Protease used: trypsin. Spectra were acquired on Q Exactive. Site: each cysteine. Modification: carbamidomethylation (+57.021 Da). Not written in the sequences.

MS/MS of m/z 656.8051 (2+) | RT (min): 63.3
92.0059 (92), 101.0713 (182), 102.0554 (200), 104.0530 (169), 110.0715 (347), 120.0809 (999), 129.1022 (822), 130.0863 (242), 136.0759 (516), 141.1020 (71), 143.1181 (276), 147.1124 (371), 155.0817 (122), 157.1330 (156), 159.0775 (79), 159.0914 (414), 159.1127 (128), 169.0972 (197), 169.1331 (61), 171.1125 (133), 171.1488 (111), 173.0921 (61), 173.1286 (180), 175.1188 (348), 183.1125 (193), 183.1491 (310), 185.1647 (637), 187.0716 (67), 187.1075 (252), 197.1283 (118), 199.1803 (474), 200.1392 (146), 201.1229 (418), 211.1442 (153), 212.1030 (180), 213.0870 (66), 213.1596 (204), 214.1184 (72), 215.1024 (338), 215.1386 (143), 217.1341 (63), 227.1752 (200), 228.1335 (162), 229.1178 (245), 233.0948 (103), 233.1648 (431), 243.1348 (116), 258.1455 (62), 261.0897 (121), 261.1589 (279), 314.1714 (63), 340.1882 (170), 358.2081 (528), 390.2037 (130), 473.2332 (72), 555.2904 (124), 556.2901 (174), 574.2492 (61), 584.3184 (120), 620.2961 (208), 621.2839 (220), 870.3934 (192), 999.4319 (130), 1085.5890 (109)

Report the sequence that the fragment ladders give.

The neutral mass is 1311.596 Da for the 2+ precursor at m/z 656.8051.

The y ions, taken from the C-terminus, build up from water plus a proton (19.018):
y1 147.1124: +128.0946 = K
y2 261.1589: +114.0465 = N
y3 358.2081: +97.0492 = P
y4 473.2332: +115.0251 = D
y5 620.2961: +147.0629 = F
y7 870.3934: +250.0973 = a gap that may be S + Y (this step gives no order)
y8 999.4319: +129.0385 = E
Intact peptide (MH+) less the final y ion: 313.17 = residues left unassigned

b series from the N-terminal end, starting value H+ (1.007):
b2 215.1024: +214.0951 = a gap that may be D + V (this step gives no order)
b3 314.1714: +99.0690 = V

Sequence with mass gaps: [214.0951 Da]VE[250.0973 Da]FDPNK.

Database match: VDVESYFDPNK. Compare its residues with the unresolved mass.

214.0951 Da is VD, whose residues add up to 214.095.
250.0973 Da is SY, whose residues add up to 250.095.
Whole peptide: calculated 1311.598 Da, measured 1311.596.

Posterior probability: 99%
Annotated peaks: Imm-E 102.0554; Imm-F 120.0809; y1-H2O 129.1022; y1-NH3 130.0863; Imm-Y 136.0759; y1 147.1124; a2 187.1075; b2 215.1024; y2 261.1589; b3 314.1714; y3 358.2081; y4 473.2332; y5 620.2961; y7 870.3934; y8 999.4319